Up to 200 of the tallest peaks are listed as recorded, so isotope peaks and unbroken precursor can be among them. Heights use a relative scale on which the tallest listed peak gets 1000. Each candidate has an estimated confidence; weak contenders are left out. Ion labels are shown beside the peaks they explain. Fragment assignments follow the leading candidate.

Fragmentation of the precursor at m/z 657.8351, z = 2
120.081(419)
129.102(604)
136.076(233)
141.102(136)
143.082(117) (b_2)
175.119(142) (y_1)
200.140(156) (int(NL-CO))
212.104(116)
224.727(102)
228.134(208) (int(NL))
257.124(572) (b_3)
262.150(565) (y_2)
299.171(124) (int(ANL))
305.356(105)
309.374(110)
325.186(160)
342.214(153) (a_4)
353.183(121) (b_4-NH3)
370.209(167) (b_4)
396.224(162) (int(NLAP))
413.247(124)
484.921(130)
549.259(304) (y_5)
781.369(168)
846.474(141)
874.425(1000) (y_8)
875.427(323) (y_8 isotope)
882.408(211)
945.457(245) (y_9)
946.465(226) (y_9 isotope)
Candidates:
* AANLAPLDTADSR (confidence 0.75)
* AANIAPLDTADSR (confidence 0.25)
Mass alone cannot separate the I and L versions.

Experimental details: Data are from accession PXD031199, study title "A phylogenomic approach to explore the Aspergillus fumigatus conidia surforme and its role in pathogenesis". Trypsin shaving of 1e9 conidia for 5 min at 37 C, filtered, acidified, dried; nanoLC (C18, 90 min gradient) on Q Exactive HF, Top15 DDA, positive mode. Experimental condition: material: conidial surface peptides (trypsin shaving); medium: potato dextrose agar. enzyme=trypsin. Spectra were acquired on Q Exactive HF.